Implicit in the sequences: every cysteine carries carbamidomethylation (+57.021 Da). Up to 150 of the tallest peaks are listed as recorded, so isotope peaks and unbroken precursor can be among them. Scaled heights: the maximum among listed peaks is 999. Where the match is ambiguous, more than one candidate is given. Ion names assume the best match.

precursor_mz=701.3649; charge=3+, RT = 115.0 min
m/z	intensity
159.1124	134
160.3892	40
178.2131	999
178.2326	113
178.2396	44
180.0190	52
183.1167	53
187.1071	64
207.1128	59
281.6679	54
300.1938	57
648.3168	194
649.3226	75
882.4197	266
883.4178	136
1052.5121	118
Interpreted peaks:
a2 159.1124
b2 187.1071
b3 300.1938
y5 648.3168
y5 13C 649.3226
y7 882.4197
y7 13C 883.4178
y9 1052.5121
Proposed peptides:
#1 SVLFQIFSQGISFPSWMK (0.90)
PTMs: none
Calculated mass: 2101.0707 Da
Error: +1.0 ppm
Share of listed intensity explained: 42%
Cleavages seen: 5 of 17
Order taken from the database: S1-V2, F4-Q9, G10-I11, S12-F13, P14-K18

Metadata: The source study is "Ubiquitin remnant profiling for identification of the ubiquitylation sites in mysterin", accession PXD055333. Species of origin: Homo sapiens. Peptides were produced with trypsin as the protease. Instrument = Orbitrap Fusion Lumos; fragmentation = HCD.